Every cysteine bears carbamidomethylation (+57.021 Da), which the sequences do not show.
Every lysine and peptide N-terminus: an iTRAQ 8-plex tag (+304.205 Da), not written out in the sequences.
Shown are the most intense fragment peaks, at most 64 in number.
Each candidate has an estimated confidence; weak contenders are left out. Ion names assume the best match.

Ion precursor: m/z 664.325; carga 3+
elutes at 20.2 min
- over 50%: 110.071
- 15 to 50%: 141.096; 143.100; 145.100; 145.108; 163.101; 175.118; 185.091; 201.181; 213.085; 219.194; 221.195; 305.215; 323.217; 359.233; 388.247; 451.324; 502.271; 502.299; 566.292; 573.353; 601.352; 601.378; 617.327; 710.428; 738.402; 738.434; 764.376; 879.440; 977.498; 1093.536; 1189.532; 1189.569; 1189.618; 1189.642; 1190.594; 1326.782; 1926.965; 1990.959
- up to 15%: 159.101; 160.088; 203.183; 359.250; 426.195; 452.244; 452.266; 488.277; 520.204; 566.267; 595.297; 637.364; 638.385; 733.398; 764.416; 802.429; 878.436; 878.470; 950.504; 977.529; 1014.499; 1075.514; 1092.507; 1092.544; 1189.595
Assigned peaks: y1 +R (175.118), y3 +LA (359.233), y4 +E (488.277), y5 +E (617.327), y6 +F (764.376), y7 +N (878.436), y8 +V (977.498), y9 +D (1092.544), y10 +P (1189.595), y10 2+ (595.297), b1 +M(ox) (452.244), b2 +N (566.292), b4 +VH (802.429), b6 +PD (1014.499), y9-NH3 (1075.514), b2-CH4SO (502.299), b3-CH4SO (601.352), b6-CH4SO (950.504), a3 (637.364), int PDVN (426.195), int NFEE (520.204), imm. H (110.071), cleaved tag (305.215)
Peptide: M(ox)NVHPDVNFEELAR (prob. 0.99)
PTMs: oxidation on M1; Elemental formula: C79[13C]7H135N24[15N]O27S; Cleavages seen: 11 of 13; Order taken from the database: V3-H4, L12-A13

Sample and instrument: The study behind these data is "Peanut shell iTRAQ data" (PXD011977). The sample originates from Arachis hypogaea. Experimental condition: run type: fraction series; material: shell; extract: high-pH reversed-phase peptide fraction; itraq channels: mixed treatment conditions. Proteins were cut into peptides with trypsin. Spectra were acquired on TripleTOF 5600.